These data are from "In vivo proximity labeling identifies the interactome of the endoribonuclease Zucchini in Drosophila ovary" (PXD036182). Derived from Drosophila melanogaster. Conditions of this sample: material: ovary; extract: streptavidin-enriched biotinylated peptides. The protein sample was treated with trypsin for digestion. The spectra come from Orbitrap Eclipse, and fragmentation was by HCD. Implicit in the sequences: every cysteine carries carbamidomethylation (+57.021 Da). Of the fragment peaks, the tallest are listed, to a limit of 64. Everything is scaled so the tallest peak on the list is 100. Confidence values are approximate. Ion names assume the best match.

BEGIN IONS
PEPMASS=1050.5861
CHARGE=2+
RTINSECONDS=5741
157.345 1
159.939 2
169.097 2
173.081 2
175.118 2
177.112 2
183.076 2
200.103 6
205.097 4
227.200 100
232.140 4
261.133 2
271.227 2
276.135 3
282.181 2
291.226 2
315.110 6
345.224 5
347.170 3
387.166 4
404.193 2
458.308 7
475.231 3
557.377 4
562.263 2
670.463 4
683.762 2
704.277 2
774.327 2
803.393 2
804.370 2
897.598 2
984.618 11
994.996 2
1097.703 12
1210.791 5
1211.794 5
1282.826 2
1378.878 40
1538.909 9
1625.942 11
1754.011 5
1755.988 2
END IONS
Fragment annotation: 175.12: y1 | 232.14: y2 | 345.22: y3 | 458.31: y4 | 557.38: y5 | 670.46: y6 | 897.60: y8 | 984.62: y9 | 1097.70: y10 | 1210.79: y11 | 1378.88: y13 | 1538.91: y14 | 1625.94: y15 | 1754.01: y17 | 200.10: b2 | 347.17: b3 | 404.19: b4 | 475.23: b5 | 562.26: b6 | 183.08: b2-NH3 | 387.17: b4-NH3 | 704.28: b7-H2O | 169.10: internal PA | 205.10: internal FG | 276.14: internal QF | 282.18: internal PAL | 1211.79: y11 13C
Possible sequences: {"AQFGASCPALLSNILVLLGR": "very strong, 99%"}
Modified residues: only the fixed ones; Monoisotopic mass: 2099.1561 Da; Explained intensity: 55%; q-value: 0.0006; Measured neutral mass: 2099.158 Da; Specificity: one end was not made by the enzyme; Residues the ladder does not order: A1-Q2, P8-A9, N13-I14